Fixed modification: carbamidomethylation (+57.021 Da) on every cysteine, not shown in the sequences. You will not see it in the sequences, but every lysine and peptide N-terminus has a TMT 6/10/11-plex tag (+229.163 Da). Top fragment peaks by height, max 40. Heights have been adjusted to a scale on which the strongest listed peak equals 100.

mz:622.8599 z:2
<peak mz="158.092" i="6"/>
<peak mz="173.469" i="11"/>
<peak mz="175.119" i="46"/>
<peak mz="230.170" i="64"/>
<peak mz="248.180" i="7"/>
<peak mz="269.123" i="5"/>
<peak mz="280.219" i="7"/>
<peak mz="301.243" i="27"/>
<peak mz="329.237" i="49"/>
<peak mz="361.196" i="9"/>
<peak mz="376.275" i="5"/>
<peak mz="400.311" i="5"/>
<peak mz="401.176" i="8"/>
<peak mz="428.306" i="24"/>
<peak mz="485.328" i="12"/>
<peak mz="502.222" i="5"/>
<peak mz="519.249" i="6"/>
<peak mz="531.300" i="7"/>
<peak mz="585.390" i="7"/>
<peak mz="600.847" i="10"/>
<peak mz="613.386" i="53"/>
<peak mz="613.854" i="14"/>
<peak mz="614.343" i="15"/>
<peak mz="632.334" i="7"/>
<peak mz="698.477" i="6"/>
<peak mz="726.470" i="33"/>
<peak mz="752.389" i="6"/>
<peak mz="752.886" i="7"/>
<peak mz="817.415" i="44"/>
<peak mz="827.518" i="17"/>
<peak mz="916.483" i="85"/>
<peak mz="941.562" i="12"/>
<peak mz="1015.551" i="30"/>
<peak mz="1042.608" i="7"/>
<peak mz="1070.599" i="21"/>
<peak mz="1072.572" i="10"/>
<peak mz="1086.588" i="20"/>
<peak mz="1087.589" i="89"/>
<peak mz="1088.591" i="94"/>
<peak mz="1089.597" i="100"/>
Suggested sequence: VVGQITNER - 99%
Monoisotopic mass: 1243.7087 Da
Error: -2.8 ppm
Intensity explained: 58%
Cleavages seen: 8 of 8
Protein: Myosin-1 (CTHT_0058670, G0SCX1)
Position in protein: 223-231
Species: Chaetomium thermophilum
Residues the ladder does not order: none
Ions assigned:
ion	m/z
y1-17	158.092
y1	175.119
whole tag	230.170
a1	301.243
b1	329.237
a2	400.311
y3-17	401.176
b2	428.306
b3	485.328
y4-17	502.222
y4	519.249
a4	585.390
b4	613.386
precursor-18^2	613.854
precursor-17^2	614.343
y5	632.334
a5	698.477
b5	726.470
y7	817.415
b6	827.518
y8	916.483
b7	941.562
a8	1042.608
b8	1070.599

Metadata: Sample source (organism): Thermochaetoides thermophila. For digestion, trypsin was used. Instrument used: Q Exactive Plus. Fragmentation used: HCD.